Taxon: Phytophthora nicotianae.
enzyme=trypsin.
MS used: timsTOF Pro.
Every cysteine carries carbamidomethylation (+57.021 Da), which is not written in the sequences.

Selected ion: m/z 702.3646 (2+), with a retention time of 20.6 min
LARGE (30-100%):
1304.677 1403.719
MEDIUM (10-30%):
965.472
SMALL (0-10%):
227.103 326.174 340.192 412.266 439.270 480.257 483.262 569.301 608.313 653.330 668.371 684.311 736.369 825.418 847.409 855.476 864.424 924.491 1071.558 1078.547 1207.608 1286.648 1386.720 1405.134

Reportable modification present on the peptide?
No modification to report.

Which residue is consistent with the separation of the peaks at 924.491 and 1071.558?
The gap amounts to 147.067; the matching residue is phenylalanine (F) at residue mass 147.068.

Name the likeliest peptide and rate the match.
1) VPELTQQQFDAK | confident

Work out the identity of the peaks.
y11+	1304.68
y8+	965.47
y10+	1207.61
y9+	1078.55
y7+	864.42
y6+	736.37
y11-H2O+	1286.65
b6+	668.37
y4+	480.26
internal PELTQ	569.30
y5+	608.31
b8+	924.49
internal PEL	340.19
b3+	326.17
y7-NH3+	847.41
b9+	1071.56

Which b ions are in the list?
b3, b6, b8 and b9.